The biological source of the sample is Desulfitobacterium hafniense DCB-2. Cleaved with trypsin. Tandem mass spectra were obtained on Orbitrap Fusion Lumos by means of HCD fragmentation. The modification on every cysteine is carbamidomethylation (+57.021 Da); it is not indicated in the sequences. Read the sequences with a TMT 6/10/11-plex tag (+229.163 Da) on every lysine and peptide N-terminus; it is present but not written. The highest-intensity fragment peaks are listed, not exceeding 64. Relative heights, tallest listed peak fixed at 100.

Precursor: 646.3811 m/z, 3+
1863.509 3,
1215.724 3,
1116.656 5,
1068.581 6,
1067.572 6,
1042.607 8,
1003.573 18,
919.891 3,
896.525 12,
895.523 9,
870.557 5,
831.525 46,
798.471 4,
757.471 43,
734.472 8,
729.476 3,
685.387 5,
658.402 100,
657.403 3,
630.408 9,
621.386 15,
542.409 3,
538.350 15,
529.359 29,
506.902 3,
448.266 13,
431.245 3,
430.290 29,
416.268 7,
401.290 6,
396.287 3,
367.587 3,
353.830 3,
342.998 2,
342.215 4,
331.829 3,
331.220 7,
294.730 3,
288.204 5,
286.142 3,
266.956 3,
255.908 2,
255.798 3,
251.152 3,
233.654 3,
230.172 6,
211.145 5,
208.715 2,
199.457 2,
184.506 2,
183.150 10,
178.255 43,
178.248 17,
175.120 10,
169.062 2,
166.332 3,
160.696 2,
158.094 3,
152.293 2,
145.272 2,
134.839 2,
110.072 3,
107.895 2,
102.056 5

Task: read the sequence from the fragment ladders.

Given a precursor m/z of 646.3811 and a charge of 3+, the neutral mass equals 1936.121 Da.

y series, reading in from the C-terminus, initial value water plus a proton (19.018):
y1 175.120: +156.102 = R
y2 288.204: +113.084 = L/I
y3 401.290: +113.086 = L/I
y4 538.350: +137.060 = H
y5 685.387: +147.037 = M(+15.99)
y6 798.471: +113.084 = L/I
y7 895.523: +97.052 = P
y9 1067.572: +172.049 = a gap that fits D + G (order open)
Going from the last y ion to the whole peptide (MH+): 869.56 = an unassigned stretch

Starting from a proton (1.007), the b series reads from the N-terminus:
b1 331.220: +330.213 = T with the terminal +229.16
b2 430.290: +99.070 = V
b3 529.359: +99.069 = V
b4 658.402: +129.043 = E
b5 757.471: +99.069 = V
b6 870.557: +113.086 = L/I
b8 1042.607: +172.050 = a gap that fits D + G (order open)

The steps fix TVVEVL<172.050>PLM[+15.9949]HLLR, where a mass stands for residues that they leave open. L = Leu or Ile.

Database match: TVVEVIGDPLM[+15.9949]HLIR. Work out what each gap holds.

Gap 172.050 -> GD (172.048)
The whole peptide comes to 1936.102 Da, against 1936.121 measured.

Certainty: 99%
Ion assignments: 102.056 is Imm-E, 110.072 is Imm-H, 158.094 is y1-NH3, 175.120 is y1, 183.150 is int PL-CO, 211.145 is int PL, 230.172 is intact tag, 251.152 is int HL, 286.142 is int IGD, 288.204 is y2, 331.220 is b1, 401.290 is y3, 416.268 is y7-CH4SO++, 430.290 is b2, 448.266 is y7++, 529.359 is b3, 538.350 is y4, 621.386 is y5-CH4SO, 630.408 is a4, 658.402 is b4, 685.387 is y5, 729.476 is a5, 734.472 is y6-CH4SO, 757.471 is b5, 798.471 is y6, 831.525 is y7-CH4SO, 870.557 is b6, 895.523 is y7, 1003.573 is y9-CH4SO, 1042.607 is b8, 1067.572 is y9, 1068.581 is y9 isotope, 1116.656 is y10-CH4SO, 1215.724 is y11-CH4SO